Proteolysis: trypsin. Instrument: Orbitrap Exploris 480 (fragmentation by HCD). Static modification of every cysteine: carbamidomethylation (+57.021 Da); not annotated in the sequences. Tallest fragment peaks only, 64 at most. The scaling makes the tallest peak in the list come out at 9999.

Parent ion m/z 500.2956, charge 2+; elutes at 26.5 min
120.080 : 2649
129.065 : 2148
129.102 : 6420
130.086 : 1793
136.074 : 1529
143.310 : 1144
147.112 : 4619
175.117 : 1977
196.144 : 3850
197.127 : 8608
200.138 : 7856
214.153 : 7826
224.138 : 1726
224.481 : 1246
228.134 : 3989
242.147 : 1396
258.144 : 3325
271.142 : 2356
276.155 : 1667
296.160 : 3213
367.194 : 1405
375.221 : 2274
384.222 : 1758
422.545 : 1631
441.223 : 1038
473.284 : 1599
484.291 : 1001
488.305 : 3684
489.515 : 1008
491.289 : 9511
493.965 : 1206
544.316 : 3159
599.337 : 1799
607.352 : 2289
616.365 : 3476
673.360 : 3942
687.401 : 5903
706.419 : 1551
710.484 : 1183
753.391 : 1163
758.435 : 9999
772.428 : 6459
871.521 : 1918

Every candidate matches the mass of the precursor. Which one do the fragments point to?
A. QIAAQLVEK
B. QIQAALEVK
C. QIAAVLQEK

It's A: QIAAQLVEK. Matching b and y ions: 10 for A, 6 for B and 8 for C.

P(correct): 0.99
What each peak is:
ion	m/z
y1-H2O+	129.10
y1-NH3+	130.09
y1+	147.11
a2+	214.15
b2-H2O+	224.14
b2+	242.15
y2-H2O+	258.14
y2+	276.16
b3-NH3+	296.16
b4-NH3+	367.19
y3+	375.22
b4+	384.22
y4+	488.31
precursor-H2O++	491.29
y5-NH3+	599.34
b6-H2O+	607.35
y5+	616.37
y6+	687.40
b7-H2O+	706.42
y7+	758.44
y8+	871.52